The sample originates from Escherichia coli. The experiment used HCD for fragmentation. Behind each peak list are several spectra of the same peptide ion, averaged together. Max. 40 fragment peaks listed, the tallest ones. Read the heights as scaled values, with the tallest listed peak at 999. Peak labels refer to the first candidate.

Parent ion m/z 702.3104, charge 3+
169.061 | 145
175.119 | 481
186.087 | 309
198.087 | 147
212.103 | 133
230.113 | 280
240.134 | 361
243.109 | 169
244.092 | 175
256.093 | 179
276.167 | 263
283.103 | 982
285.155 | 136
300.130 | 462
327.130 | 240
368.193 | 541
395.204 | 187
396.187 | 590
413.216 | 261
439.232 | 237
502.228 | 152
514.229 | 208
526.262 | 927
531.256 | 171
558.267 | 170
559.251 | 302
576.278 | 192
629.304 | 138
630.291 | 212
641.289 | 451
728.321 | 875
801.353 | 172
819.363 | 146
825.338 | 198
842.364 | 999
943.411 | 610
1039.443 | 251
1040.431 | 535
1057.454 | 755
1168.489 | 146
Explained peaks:
y1	175.119
y2	276.167
y3	439.232
y4	526.262
y5	641.289
y6	728.321
y7	842.364
y8	943.411
y9	1057.454
b2	186.087
b3	300.130
b4	413.216
b5	576.278
b8	819.363
y7-17	825.338
y9-18	1039.443
y9-17	1040.431
y10-17	1168.489
b2-17	169.061
b3-17	283.103
b4-18	395.204
b4-17	396.187
b5-18	558.267
b5-17	559.251
b6-18	629.304
b6-17	630.291
b8-18	801.353
int. TQ-18	212.103
int. TQ	230.113
int. QN	243.109
int. AGD	244.092
int. GNL	285.155
Call: QGNLYAGDTQNTNSDSYTR
Match confidence: 99%
Modified residues: none | Elemental formula: C85H129N27O36 | Matched intensity: 86% | Cleavages seen: 14 of 18 | Organism: Escherichia coli | Stretches of unproven order: Q1-G2, A6-D8, T9-Q10